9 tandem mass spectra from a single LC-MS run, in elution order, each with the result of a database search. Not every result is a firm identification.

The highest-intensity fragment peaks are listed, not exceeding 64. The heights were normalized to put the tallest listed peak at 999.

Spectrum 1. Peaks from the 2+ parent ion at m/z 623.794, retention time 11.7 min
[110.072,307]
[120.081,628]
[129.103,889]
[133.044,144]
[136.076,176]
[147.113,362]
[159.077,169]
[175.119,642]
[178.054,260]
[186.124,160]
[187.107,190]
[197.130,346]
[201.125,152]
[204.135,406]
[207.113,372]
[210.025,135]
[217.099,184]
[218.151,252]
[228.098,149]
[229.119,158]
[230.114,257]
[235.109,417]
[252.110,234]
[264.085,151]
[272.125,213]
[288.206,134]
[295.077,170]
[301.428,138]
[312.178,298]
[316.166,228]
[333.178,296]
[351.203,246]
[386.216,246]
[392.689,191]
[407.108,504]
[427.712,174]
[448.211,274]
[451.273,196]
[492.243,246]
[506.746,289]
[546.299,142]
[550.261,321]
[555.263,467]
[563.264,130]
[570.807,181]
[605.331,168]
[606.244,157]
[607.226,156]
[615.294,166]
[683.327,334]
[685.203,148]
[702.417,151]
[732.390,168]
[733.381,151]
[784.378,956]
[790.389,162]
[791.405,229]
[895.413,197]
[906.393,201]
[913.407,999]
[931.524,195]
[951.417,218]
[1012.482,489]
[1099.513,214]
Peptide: FSVETQNEHR 0.99
Bonds covered: 8 of 9 | Source protein: Zonadhesin, like isoform X1 (zanl, A0AC58FX22) | Organism: Danio rerio | Measured neutral mass: 1245.573 Da | Cleavage: one end was not made by the enzyme
Fragment matches:
* 110.072 = immonium H
* 120.081 = immonium F
* 175.119 = y1
* 187.107 = SV internal
* 201.125 = VE-CO internal
* 207.113 = a2
* 217.099 = b2-H2O
* 229.119 = VE internal
* 230.114 = TQ internal
* 235.109 = b2
* 312.178 = y2
* 316.166 = b3-H2O
* 392.689 = y6 2+
* 448.211 = y7-H2O 2+
* 506.746 = y8 2+
* 550.261 = y9 2+
* 555.263 = y4
* 683.327 = y5
* 784.378 = y6
* 895.413 = y7-H2O
* 913.407 = y7
* 1012.482 = y8
* 1099.513 = y9

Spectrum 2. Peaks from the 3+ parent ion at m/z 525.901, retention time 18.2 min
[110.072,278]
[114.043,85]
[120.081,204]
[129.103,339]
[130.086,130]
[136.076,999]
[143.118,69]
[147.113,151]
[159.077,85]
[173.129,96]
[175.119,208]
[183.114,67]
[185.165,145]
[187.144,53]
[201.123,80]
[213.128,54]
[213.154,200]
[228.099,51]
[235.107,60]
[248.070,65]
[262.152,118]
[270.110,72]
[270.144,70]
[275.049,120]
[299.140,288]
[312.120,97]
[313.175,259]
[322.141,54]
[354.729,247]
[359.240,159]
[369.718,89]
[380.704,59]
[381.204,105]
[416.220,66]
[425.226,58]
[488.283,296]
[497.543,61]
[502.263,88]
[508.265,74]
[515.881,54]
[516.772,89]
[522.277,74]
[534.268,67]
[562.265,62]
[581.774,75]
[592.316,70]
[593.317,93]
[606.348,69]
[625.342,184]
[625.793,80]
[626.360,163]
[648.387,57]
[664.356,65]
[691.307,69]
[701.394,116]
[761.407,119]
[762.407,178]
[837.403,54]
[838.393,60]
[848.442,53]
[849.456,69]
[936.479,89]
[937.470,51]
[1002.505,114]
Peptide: YYSC(+57.02)AGGH(+57.02)TFVEK 0.20; YYSC(+57.02)AGGHTFVE(+57.02)K 0.10; another sequence or form 0.70
Measured neutral mass: 1574.681 Da
Fragment matches for the first candidate:
* 110.072 = immonium H
* 120.081 = immonium F
* 129.103 = y1-H2O
* 130.086 = y1-NH3
* 136.076 = immonium Y
* 147.113 = y1
* 299.140 = a2
* 581.774 = y10 2+
* 1002.505 = y9

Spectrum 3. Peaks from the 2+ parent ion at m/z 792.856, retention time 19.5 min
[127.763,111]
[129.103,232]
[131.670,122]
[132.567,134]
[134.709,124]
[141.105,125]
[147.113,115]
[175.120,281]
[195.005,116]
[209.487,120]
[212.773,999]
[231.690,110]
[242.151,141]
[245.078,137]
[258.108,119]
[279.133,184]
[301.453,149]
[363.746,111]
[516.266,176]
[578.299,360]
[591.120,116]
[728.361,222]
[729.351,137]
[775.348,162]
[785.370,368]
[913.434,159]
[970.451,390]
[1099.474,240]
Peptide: EDLQEGQGPDFH(+57.02)R 0.70; another sequence or form 0.30
Measured neutral mass: 1583.697 Da
Fragment matches:
* 175.120 = y1
* 245.078 = b2
* 516.266 = y3
* 728.361 = y5
* 785.370 = y6
* 913.434 = y7
* 970.451 = y8
* 1099.474 = y9

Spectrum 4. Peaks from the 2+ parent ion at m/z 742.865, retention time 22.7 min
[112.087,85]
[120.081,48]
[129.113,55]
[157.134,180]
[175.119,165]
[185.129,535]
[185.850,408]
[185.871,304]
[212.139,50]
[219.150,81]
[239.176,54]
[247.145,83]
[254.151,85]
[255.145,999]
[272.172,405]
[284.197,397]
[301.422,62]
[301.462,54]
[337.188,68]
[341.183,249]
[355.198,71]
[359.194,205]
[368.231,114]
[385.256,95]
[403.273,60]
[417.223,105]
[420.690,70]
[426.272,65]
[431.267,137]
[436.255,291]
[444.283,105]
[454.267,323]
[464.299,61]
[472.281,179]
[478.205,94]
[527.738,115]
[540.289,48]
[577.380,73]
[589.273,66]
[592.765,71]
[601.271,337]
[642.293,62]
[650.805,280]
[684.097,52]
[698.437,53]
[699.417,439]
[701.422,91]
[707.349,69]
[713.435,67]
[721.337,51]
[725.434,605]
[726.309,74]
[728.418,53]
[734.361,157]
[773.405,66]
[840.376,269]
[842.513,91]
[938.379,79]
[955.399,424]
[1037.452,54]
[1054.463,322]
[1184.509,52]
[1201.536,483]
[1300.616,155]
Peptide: ALVFVDNHD(+57.02)NQR 0.65; ALVFVDNH(+57.02)DNQR 0.10; another sequence or form 0.25
Measured neutral mass: 1483.715 Da
Fragment matches for the first candidate:
* 112.087 = immonium R-NH3
* 120.081 = immonium F
* 129.113 = immonium R
* 157.134 = a2
* 175.119 = y1
* 185.129 = b2
* 219.150 = VF-CO internal
* 247.145 = VF internal
* 284.197 = b3
* 403.273 = a4
* 417.223 = y3
* 420.690 = y6 2+
* 431.267 = b4
* 478.205 = y7 2+
* 527.738 = y8 2+
* 589.273 = y4
* 601.271 = y9 2+
* 642.293 = y10-NH3 2+
* 650.805 = y10 2+
* 707.349 = y11 2+
* 734.361 = parent-NH3 2+
* 840.376 = y6
* 938.379 = y7-NH3
* 955.399 = y7
* 1054.463 = y8
* 1184.509 = y9-NH3
* 1201.536 = y9
* 1300.616 = y10

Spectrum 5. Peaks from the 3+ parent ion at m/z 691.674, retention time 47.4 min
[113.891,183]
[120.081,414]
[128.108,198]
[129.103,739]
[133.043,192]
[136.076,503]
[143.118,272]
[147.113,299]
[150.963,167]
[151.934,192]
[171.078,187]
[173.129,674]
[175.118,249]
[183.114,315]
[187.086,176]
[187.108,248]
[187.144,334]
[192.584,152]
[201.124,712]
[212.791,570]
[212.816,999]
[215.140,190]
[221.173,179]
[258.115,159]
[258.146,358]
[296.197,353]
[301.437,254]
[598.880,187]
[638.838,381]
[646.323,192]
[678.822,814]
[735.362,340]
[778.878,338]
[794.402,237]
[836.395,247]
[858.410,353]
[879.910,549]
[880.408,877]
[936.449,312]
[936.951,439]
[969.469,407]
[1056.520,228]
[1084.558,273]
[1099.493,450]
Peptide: VTLSDSIGSLGTHC(+57.02)STSPPR picked at isotope +1 0.90
Bonds covered: 8 of 19 | Source protein: Uncharacterized protein LOC555481 (zgc:154142, A5PKM4) | Organism: Danio rerio | Measured neutral mass: 2072.000 Da (M+1 peak)
Fragment matches:
* 133.043 = immonium C(cam)
* 173.129 = a2
* 175.118 = y1
* 183.114 = b2-H2O
* 201.124 = b2
* 258.146 = SIG internal
* 296.197 = b3-H2O
* 678.822 = y13 2+
* 735.362 = y14 2+
* 778.878 = y15 2+
* 836.395 = y16 2+
* 879.910 = y17 2+
* 880.408 = y17 2+ isotope
* 936.449 = y18 2+
* 936.951 = y18 2+ isotope
* 1099.493 = y10

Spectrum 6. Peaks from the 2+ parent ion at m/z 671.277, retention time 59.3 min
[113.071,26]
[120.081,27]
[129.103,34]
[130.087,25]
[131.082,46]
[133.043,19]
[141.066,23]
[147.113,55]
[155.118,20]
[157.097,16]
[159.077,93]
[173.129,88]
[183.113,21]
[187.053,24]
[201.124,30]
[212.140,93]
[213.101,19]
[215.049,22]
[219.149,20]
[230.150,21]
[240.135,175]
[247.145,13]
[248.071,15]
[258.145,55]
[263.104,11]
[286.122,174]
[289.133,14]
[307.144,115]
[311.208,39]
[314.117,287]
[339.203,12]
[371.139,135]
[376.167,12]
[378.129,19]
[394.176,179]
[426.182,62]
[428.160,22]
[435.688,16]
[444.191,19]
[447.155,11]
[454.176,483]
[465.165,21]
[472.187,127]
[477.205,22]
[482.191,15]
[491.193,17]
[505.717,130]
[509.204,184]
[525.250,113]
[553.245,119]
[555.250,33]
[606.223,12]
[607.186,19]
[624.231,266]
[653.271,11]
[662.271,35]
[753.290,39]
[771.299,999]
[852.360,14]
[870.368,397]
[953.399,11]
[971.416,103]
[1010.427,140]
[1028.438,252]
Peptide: C(+39.99)AVGTVFDDSC(+57.02)K 0.75; another sequence or form 0.25
Measured neutral mass: 1340.539 Da
Fragment matches:
* 120.081 = immonium F
* 129.103 = y1-H2O
* 130.087 = y1-NH3
* 131.082 = GT-CO internal
* 133.043 = immonium C(cam)
* 141.066 = GT-H2O internal
* 147.113 = y1
* 157.097 = VG internal
* 159.077 = GT internal
* 173.129 = TV-CO internal
* 183.113 = TV-H2O internal
* 187.053 = a2
* 201.124 = TV internal
* 215.049 = b2
* 219.149 = VF-CO internal
* 240.135 = VGT-H2O internal
* 247.145 = VF internal
* 248.071 = SC(+57.02) internal
* 258.145 = VGT internal
* 263.104 = FD internal
* 286.122 = a3
* 289.133 = y2-H2O
* 307.144 = y2
* 314.117 = b3
* 371.139 = b4
* 376.167 = y3-H2O
* 378.129 = FDD internal
* 394.176 = y3
* 435.688 = y7 2+
* 444.191 = a5
* 454.176 = b5-H2O
* 465.165 = FDDS internal
* 472.187 = b5
* 477.205 = y8-H2O 2+
* 491.193 = y4-H2O
* 505.717 = y9-H2O 2+
* 509.204 = y4
* 553.245 = b6-H2O
* 555.250 = y10-H2O 2+
* 606.223 = y5-H2O
* 624.231 = y5
* 662.271 = parent-H2O 2+
* 753.290 = y6-H2O
* 771.299 = y6
* 852.360 = y7-H2O
* 870.368 = y7
* 953.399 = y8-H2O
* 971.416 = y8
* 1010.427 = y9-H2O
* 1028.438 = y9

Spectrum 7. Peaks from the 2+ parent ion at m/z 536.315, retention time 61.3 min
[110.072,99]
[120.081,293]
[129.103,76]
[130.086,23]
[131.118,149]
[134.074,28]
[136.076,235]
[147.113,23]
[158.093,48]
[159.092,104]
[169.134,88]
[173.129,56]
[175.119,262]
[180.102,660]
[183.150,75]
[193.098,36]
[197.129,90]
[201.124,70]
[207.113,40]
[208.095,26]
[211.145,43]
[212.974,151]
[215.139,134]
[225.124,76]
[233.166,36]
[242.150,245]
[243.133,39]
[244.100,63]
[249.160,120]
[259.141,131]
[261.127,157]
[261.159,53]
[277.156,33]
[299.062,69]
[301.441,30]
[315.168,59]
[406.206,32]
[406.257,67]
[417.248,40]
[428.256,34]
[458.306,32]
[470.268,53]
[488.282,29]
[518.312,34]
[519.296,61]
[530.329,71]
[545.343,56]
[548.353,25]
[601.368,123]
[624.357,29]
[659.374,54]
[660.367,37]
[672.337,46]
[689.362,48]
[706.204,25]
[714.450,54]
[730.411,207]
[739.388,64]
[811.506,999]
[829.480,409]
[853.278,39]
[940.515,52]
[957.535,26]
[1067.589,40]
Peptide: LQVAELLER picked at isotope +1 0.99
Bonds covered: 7 of 8 | Source protein: Aspartate--tRNA ligase, mitochondrial (dars2, E9QFP3) | Organism: Danio rerio | Measured neutral mass: 1070.615 Da (M+1 peak)
Fragment matches:
* 158.093 = y1-NH3
* 175.119 = y1
* 225.124 = b2-NH3
* 242.150 = b2
* 417.248 = y3
* 470.268 = y8-H2O 2+
* 530.329 = y4
* 659.374 = y5
* 730.411 = y6
* 829.480 = y7
* 940.515 = y8-NH3
* 957.535 = y8
Probable co-eluting peptide: LM(+15.99)PILEAIR/2 at m/z 536.32, with b2 261.127, y4 488.282, y5 601.368, y6 714.450, y7 811.506

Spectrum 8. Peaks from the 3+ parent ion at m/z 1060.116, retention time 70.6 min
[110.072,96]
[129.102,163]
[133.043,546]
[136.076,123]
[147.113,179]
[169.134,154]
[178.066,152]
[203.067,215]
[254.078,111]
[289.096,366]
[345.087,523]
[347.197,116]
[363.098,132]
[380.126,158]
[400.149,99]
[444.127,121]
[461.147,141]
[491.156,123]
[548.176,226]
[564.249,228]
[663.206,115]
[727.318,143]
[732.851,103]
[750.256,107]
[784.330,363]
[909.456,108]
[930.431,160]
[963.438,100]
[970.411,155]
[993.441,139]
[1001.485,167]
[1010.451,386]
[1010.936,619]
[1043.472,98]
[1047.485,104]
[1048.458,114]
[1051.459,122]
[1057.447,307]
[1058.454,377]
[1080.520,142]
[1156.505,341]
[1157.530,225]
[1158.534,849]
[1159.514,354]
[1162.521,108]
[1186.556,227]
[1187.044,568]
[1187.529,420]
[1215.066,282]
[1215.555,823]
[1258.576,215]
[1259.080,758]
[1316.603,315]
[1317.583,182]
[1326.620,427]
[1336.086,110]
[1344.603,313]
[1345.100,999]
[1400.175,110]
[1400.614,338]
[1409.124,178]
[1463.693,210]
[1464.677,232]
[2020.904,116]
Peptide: DSC(+57.02)QGDSGGPVVC(+57.02)N(-17.03)GELHGIVSWGYGC(+57.02)AEK 0.70; another sequence or form 0.30
Measured neutral mass: 3177.326 Da
Fragment matches:
* 110.072 = immonium H
* 129.102 = y1-H2O
* 133.043 = immonium C(cam)
* 136.076 = immonium Y
* 147.113 = y1
* 203.067 = b2
* 289.096 = GC(+57.02)A internal
* 345.087 = b3-H2O
* 347.197 = y3
* 363.098 = b3
* 461.147 = C(+57.02)QGD internal
* 491.156 = b4
* 548.176 = b5
* 564.249 = y5
* 663.206 = b6
* 727.318 = y6
* 784.330 = y7
* 930.431 = y17 2+
* 970.411 = y8
* 1010.451 = y18 2+
* 1051.459 = y19-NH3 2+
* 1057.447 = y9
* 1058.454 = y9 isotope
* 1156.505 = y10
* 1186.556 = y22 2+
* 1215.066 = y23 2+
* 1258.576 = y24 2+
* 1326.620 = y12
* 1336.086 = y26-NH3 2+
* 1344.603 = y26 2+
* 1463.693 = y13

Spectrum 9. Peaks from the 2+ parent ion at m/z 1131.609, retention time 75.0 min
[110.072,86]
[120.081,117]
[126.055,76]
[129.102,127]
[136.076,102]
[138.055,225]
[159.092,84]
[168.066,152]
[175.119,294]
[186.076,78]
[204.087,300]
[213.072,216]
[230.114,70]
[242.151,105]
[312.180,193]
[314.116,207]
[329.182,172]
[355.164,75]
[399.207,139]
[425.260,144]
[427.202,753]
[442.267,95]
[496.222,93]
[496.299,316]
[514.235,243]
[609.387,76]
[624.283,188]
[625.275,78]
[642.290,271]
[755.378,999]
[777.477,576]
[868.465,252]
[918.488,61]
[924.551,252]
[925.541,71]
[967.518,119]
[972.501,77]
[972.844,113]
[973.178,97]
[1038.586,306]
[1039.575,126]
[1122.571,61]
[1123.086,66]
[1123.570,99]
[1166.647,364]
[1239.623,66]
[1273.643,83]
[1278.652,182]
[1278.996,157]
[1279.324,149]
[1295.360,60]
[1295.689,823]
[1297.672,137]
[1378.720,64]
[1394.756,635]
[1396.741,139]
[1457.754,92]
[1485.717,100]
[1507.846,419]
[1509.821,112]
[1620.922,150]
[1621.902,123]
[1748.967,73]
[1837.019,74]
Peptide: C(+39.99)VALSQLLVEQNFPAIAIHR 0.70; another sequence or form 0.30
Measured neutral mass: 2261.203 Da
Fragment matches:
* 110.072 = immonium H
* 120.081 = immonium F
* 175.119 = y1
* 242.151 = QL internal
* 312.180 = y2
* 314.116 = b3
* 329.182 = LSQ internal
* 399.207 = a4
* 425.260 = y3
* 427.202 = b4
* 442.267 = LSQL internal
* 496.222 = b5-H2O
* 496.299 = y4
* 514.235 = b5
* 609.387 = y5
* 624.283 = b6-H2O
* 625.275 = b6-NH3
* 642.290 = b6
* 755.378 = b7
* 777.477 = y7
* 868.465 = b8
* 924.551 = y8
* 967.518 = b9
* 1038.586 = y9
* 1123.086 = parent-NH3 2+
* 1166.647 = y10
* 1278.652 = y11-NH3
* 1295.689 = y11
* 1394.756 = y12
* 1507.846 = y13
* 1620.922 = y14
* 1748.967 = y15

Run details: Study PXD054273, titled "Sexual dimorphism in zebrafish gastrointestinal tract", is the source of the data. The sample comes from Danio rerio. Label-free proteomics of the zebrafish gastrointestinal tract to identify proteins underlying sexual dimorphism in digestion, absorption and drug metabolism. Sample conditions: material: gastrointestinal tract. Digestion protease: trypsin. Instrument: Q Exactive HF, HCD.